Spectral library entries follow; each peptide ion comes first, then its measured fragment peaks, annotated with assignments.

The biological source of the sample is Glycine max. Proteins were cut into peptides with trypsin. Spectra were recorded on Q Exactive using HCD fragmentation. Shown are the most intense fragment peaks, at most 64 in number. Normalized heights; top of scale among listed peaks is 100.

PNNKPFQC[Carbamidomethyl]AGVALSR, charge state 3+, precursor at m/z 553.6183
117.664	9	?
126.358	9	?
129.102	46	?
137.348	7	?
138.593	7	?
143.118	20	?
158.242	9	?
166.273	8	?
175.119	18	y1
177.619	8	?
189.087	16	?
199.651	8	?
200.111	9	?
212.103	54	b2
213.220	9	?
217.134	22	?
241.742	8	?
288.306	9	?
290.892	9	?
309.217	10	?
320.992	9	?
323.135	11	?
326.146	17	b3
345.028	14	?
350.187	9	?
350.997	11	?
358.198	9	?
373.186	17	int PFQ
375.234	11	y3
433.711	10	?
446.272	59	y4
471.060	9	?
496.199	9	?
518.385	10	?
520.735	10	b9-NH3++
531.287	10	?
545.340	13	y5
602.361	100	y6
603.308	17	y11++
614.228	13	?
673.398	64	y7
721.018	9	?
761.023	9	?
781.398	13	y14++
786.899	10	?
833.429	58	y8
961.489	14	y9
966.907	11	?
1028.340	10	?
1043.999	10	?
1074.359	11	?
1125.776	11	?
1205.611	44	y11
1224.883	10	?
1226.616	11	?
1270.729	10	?
1366.215	10	?
1449.127	12	?
Match probability: 0.99

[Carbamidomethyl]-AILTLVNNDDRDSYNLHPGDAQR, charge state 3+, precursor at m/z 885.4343
202.587	3	?
214.155	100	a2
242.150	49	b2
307.243	3	?
342.565	3	?
355.233	18	b3
364.803	3	?
373.852	3	?
374.214	28	y3
390.691	5	y7++
397.121	3	?
408.708	3	?
437.055	3	?
438.271	6	b4-H2O
456.281	12	b4
518.214	3	?
551.354	6	b5-H2O
643.314	50	y6
676.516	3	?
721.379	3	?
764.864	5	y13++
765.366	6	y13++ isotope
780.371	4	y7
805.385	4	?
816.678	4	?
822.379	4	y14++
893.370	4	?
985.921	5	?
993.935	14	y17++
1007.495	4	y9
1043.467	17	y18++
1043.970	27	y18++ isotope
1091.504	4	y19-NH3++
1100.009	14	y19++
1120.520	4	?
1142.026	4	y20-NH3++
1150.533	28	y20++
1151.036	51	y20++ isotope
1198.566	5	y21-NH3++
1207.077	48	y21++
1263.613	4	y22++
1319.405	4	?
2128.054	4	?
Match probability: 0.85